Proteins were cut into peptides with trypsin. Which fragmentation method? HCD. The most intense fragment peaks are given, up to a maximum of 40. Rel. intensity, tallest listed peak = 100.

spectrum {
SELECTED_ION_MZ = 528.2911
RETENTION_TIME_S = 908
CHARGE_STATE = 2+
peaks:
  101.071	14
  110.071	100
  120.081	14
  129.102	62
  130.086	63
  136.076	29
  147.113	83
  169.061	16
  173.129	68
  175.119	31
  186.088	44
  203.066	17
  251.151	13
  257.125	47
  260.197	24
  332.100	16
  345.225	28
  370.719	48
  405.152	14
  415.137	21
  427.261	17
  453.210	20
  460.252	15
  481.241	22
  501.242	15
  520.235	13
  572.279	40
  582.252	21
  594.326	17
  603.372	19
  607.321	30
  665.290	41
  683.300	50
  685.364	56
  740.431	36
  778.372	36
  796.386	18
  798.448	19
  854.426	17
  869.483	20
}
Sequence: SDIHETIIK (99%)
Calculated mass: 1054.5659 Da
Precursor error: +1.7 ppm
Order not shown by the fragments: S1-D2
Identified fragments: imm. H at 110.071, y1-18 at 129.102, y1-17 at 130.086, y1 at 147.113, b2 at 203.066, int IH at 251.151, y2 at 260.197, y6^2 at 370.719, y7^2 at 427.261, b4 at 453.210, int IHET at 481.241, b5 at 582.252, y5 at 603.372, b6-18 at 665.290, b6 at 683.300, y6 at 740.431, b7-18 at 778.372, b7 at 796.386